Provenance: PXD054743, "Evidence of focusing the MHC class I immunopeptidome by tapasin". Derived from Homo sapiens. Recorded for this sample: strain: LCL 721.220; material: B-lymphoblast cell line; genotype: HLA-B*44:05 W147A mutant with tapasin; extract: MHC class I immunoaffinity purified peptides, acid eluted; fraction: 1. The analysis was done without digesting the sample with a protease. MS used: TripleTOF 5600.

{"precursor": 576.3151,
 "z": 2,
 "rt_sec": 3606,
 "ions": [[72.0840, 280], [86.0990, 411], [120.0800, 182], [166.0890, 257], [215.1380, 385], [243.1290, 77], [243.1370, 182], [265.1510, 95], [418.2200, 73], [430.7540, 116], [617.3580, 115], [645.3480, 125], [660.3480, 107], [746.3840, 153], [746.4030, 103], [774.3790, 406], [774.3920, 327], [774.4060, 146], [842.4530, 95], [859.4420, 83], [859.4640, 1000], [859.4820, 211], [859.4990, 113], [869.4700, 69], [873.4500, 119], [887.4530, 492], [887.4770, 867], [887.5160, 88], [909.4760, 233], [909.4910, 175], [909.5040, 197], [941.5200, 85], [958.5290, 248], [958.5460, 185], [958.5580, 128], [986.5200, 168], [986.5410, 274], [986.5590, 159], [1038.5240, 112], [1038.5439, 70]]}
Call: LENFRNLVF
Match confidence: 99%
Lower-ranked matches: n/a
Modified residues: none
Theoretical neutral mass: 1150.6135 Da
Share of listed intensity explained: 44%
From protein: Zinc finger protein 738 (ZNF738, Q8NE65)
Observed mass: 1150.616 Da
Order not shown by the fragments: N3-R5
Fragment ions: 166.0890 (y1); 265.1510 (y2); 909.4910 (y7); 1038.5439 (y8); 243.1370 (b2); 660.3480 (b5); 774.3920 (b6); 887.4770 (b7); 986.5410 (b8); 869.4700 (b7-H2O); 215.1380 (a2); 859.4820 (a7); 958.5460 (a8); 418.2200 (internal-NFR); 86.0990 (immonium L/I); 120.0800 (immonium F)